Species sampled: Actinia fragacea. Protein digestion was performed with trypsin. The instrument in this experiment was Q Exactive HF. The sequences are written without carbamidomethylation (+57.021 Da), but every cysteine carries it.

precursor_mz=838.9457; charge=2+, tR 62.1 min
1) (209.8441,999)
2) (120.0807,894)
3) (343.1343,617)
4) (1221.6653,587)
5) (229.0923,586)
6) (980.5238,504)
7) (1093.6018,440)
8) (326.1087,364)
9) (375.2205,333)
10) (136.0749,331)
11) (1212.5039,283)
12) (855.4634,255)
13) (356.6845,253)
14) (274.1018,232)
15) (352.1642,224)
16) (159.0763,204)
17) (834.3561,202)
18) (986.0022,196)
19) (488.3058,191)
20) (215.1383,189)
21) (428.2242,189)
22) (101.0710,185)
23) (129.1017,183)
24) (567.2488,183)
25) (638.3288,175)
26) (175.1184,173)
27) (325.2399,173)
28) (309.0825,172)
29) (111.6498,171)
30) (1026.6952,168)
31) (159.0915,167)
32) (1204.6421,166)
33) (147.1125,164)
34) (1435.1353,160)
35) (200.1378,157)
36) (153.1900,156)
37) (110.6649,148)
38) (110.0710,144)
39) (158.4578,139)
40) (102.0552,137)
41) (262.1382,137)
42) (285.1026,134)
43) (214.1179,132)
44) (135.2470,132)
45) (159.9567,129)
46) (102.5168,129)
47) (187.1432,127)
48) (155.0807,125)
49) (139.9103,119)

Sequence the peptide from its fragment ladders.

Neutral precursor mass: 1675.877 Da, from m/z 838.9457 at charge 2+.

y series (read from the C-terminus; start 19.018, water plus a proton):
y1 147.1125: +128.0947 = K
y2 262.1382: +115.0257 = D
y3 375.2205: +113.0823 = L/I
y4 488.3058: +113.0853 = L/I
y 980.5238: +492.2180 = a stretch that the mass alone does not identify
y 1093.6018: +113.0780 = L/I
y 1221.6653: +128.0635 = Q
What is left from the last y ion to MH+: 455.22 = a stretch that the mass alone does not identify

b series from the N-terminal end, starting value H+ (1.007):
b2 229.0923: +228.0850 = tentatively M + P, or N + N, order unknown
b3 343.1343: +114.0420 = N

Given the precursor mass, the b ion at 343.1343 and the y ion at 1221.6653 break bonds that are 113.09 apart: L/I

Together the steps give (228.0850 Da)NLQL(492.2180 Da)LLDK, with each open stretch written as its mass. Leu and Ile weigh the same, so both are written L.

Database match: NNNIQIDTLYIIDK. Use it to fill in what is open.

228.0850 = NN (calculated 228.086)
492.2180 = DTLY (calculated 492.222)
Whole peptide: calculated 1675.878 Da, measured 1675.877.

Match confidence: 0.99
Annotation: 101.0710 [Q immonium]; 129.1017 [y1-H2O]; 136.0749 [Y immonium]; 147.1125 [y1]; 229.0923 [b2]; 262.1382 [y2]; 326.1087 [b3-NH3]; 343.1343 [b3]; 375.2205 [y3]; 488.3058 [y4]; 567.2488 [b5-NH3]; 980.5238 [y8]; 1093.6018 [y9]; 1204.6421 [y10-NH3]; 1221.6653 [y10]